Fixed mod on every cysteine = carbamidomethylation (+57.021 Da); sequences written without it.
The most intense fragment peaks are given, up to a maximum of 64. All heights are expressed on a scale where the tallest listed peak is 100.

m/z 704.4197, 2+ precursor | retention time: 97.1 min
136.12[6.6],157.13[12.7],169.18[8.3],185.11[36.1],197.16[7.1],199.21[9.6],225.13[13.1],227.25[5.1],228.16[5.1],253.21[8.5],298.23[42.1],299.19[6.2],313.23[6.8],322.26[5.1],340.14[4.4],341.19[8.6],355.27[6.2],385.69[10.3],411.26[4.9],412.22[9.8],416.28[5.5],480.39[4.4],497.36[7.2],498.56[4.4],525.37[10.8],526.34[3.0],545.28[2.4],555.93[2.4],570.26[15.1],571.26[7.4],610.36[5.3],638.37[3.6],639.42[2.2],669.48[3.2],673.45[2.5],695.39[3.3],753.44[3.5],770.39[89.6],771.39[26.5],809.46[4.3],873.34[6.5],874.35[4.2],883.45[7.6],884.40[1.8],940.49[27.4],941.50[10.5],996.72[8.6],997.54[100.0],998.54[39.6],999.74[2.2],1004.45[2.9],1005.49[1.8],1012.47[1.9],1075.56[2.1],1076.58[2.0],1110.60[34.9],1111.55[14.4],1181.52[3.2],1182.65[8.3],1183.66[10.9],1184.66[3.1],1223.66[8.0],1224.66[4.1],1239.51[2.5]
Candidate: ALLLGGLPQEGLAR
Confidence: high, 99%
Modifications: none; Matched intensity: 72%; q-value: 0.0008; Precursor neutral mass: 1406.825 Da; Cleavage: one end was not made by the enzyme
Matched peaks:
* 157.13 = a2 or y1-H2O
* 185.11 = b2
* 298.23 = b3
* 341.19 = y3-H2O
* 385.69 = y7(2+)
* 411.26 = b4
* 416.28 = y4
* 497.36 = a6
* 525.37 = b6
* 526.34 = b6 isotope
* 545.28 = y5
* 555.93 = y11(2+)
* 610.36 = a7
* 638.37 = b7
* 673.45 = y6
* 695.39 = precursor-H2O(2+)
* 753.44 = y7-NH3
* 770.39 = y7
* 771.39 = y7 isotope
* 883.45 = y8
* 884.40 = y8 isotope
* 940.49 = y9
* 941.50 = y9 isotope
* 997.54 = y10
* 998.54 = y10 isotope
* 1110.60 = y11
* 1111.55 = y11 isotope
* 1223.66 = y12
* 1224.66 = y12 isotope

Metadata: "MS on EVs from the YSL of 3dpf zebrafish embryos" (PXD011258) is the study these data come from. Species: Danio rerio. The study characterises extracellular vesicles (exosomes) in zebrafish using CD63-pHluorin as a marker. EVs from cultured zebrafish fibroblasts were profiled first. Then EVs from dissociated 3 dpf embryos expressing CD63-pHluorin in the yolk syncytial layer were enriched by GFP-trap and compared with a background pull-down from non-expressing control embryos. Sample conditions: material: extracellular vesicles. Peptides were produced with trypsin as the protease. Instrument used: LTQ Orbitrap. Fragmentation used: HCD. Low-resolution MS/MS; allow 0.5 m/z on fragment masses.